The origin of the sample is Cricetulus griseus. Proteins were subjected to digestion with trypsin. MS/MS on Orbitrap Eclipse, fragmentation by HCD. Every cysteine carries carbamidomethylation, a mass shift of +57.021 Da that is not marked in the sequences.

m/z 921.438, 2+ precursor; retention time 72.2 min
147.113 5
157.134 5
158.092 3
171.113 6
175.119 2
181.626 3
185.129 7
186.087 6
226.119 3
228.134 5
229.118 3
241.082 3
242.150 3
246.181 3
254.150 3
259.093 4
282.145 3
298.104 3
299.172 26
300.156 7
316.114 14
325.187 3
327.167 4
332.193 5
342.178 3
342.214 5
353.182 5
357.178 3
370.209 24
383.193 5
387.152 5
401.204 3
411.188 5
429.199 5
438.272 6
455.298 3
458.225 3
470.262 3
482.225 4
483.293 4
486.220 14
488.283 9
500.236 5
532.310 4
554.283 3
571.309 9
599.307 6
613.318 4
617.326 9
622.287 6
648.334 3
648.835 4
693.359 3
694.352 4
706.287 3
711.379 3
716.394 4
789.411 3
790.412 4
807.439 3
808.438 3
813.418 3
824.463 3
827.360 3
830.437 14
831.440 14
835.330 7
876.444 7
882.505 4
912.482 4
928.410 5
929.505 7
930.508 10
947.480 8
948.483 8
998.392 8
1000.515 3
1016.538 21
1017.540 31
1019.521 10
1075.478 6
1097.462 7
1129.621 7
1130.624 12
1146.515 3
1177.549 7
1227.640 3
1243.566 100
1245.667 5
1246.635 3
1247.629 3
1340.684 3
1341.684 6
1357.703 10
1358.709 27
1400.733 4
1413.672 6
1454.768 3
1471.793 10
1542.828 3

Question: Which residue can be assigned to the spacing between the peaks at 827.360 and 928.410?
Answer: Spacing 101.050 -> threonine (T), residue mass 101.048.

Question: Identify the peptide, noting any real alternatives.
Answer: AVEEGIPAFTCEEYVK [near certain, 99%]

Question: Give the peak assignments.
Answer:
147.113,y(1)
171.113,b(2)
246.181,y(2)
282.145,b(3)-H2O
298.104,internal-EEG-H2O
300.156,b(3)
316.114,internal-EEG
401.204,a(4)
411.188,b(4)-H2O
429.199,b(4)
458.225,a(5)
486.220,b(5)
571.309,a(6)
599.307,b(6)
622.287,y(10) 2+
706.287,internal-PAFTCE
827.360,y(6)
928.410,y(7)
1075.478,y(8)
1146.515,y(9)
1243.566,y(10)
1413.672,y(12)
Probable second peptide in the scan: ALNALNNLSVNVENQVK (2+), giving b(2) 185.129, b(3) 299.172, b(4) 370.209, b(5) 483.293, y(4) 488.283, y(5) 617.326, b(7) 711.379, y(6) 716.394, b(8) 824.463, y(7) 830.437, y(8) 929.505, y(9) 1016.538, y(10) 1129.621, y(12) 1357.703